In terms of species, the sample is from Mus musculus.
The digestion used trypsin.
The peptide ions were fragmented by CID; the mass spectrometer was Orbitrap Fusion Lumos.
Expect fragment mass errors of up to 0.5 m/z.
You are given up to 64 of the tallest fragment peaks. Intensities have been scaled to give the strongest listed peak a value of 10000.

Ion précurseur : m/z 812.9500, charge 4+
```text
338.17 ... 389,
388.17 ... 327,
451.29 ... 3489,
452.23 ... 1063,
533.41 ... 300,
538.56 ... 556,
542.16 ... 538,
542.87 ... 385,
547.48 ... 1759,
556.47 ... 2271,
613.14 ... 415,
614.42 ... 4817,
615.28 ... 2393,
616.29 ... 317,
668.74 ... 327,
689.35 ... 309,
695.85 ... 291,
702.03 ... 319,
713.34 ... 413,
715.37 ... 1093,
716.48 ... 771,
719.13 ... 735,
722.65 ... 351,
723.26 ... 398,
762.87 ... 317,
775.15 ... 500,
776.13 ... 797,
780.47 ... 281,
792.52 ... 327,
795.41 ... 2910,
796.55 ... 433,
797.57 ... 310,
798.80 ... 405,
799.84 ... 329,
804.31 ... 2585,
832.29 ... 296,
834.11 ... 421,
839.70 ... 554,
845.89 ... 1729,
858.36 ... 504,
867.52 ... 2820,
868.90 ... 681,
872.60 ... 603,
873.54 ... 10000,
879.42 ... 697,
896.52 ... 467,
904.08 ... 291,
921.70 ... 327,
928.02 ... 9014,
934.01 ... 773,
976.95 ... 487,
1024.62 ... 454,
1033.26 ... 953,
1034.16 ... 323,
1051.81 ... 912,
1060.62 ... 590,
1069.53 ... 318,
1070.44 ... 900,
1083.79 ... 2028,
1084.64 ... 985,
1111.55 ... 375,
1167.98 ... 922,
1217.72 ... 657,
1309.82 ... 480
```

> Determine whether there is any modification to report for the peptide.
Affirmative: a TMTpro tag on K7 and a TMTpro tag on K24.

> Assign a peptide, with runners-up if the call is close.
* TFTVTEK[TMTpro]PEVIDASELTPAVTTYK[TMTpro] (very strong)

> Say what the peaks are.
451.29 y1, 452.23 y1 iso1, 547.48 b7-H2O^2, 556.47 b7^2, 614.42 y2, 615.28 y2 iso1, 715.37 y3, 1033.26 b16^2, 1069.53 y17^2, 1083.79 b17^2 or y7, 1111.55 b7, 1167.98 b19^2

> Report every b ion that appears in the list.
b7, b16 and b19.

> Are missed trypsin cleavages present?
No missed sites.

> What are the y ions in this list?
y1, y2, y3 and y17.

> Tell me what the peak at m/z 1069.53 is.
The ion y17^2 gives the peak at m/z 1069.53; it corresponds to the last 17 residues (PEVIDASELTPAVTTYK), charge 2+.